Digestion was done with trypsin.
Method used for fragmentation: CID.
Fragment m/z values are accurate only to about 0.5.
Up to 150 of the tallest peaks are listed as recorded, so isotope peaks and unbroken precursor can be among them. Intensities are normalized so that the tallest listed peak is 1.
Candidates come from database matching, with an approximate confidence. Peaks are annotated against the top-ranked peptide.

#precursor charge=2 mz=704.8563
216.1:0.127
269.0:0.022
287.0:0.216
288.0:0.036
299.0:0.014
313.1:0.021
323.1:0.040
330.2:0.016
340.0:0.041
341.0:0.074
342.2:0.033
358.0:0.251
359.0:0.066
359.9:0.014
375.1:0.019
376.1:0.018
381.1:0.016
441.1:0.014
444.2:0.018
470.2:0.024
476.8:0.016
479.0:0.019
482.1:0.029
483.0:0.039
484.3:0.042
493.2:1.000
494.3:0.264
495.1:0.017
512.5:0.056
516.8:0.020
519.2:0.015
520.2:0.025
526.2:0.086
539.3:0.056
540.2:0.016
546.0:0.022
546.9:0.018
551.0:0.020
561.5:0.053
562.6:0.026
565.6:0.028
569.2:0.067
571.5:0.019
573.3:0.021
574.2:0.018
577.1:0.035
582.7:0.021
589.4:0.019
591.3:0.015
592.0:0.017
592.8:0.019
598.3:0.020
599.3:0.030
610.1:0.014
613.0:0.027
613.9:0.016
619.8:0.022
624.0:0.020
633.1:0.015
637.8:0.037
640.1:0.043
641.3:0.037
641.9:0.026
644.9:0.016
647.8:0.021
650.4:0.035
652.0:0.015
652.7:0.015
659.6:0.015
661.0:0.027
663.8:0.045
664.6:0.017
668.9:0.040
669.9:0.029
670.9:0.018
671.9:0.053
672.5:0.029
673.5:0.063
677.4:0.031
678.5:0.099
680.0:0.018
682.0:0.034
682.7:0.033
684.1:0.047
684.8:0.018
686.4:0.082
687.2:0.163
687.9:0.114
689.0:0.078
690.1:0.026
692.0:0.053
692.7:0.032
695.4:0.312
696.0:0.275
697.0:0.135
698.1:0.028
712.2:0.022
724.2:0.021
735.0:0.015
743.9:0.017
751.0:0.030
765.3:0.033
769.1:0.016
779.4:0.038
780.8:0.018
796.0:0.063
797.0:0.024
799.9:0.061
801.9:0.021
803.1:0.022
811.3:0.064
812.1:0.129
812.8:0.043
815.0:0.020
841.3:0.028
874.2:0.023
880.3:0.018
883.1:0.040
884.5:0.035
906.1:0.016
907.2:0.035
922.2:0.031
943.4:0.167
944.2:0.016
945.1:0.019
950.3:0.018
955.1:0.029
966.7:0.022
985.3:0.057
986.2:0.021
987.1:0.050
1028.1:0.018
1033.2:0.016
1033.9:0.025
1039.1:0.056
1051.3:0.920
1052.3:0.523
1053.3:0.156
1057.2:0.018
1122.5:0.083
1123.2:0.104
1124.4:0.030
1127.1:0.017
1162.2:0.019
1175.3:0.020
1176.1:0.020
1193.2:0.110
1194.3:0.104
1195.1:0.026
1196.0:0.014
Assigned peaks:
* 482.1 = y4
* 569.2 = y5
* 640.1 = y6
* 1051.3 = y11
* 1122.5 = y12
* 216.1 = b2
* 287.0 = b3
* 358.0 = b4
* 526.2 = b6
* 712.2 = b8
* 269.0 = b3-H2O
* 340.0 = b4-H2O
* 341.0 = b4-NH3
* 695.4 = precursor-H2O^2
* 359.0 = b4 13C
* 1052.3 = y11 13C
ID: SQAAPASVGASTFSK
Posterior probability: 0.99
Modified residues: none
Chemical formula: C60H97N17O22
Theoretical neutral mass: 1407.6994 Da
Precursor error: -1.0 ppm
Intensity explained: 32%
Backbone bonds with an ion: 8 of 14
Measured neutral mass: 1407.698 Da
Order not shown by the fragments: S1-Q2, P5-A6, S7-V8, T12-K15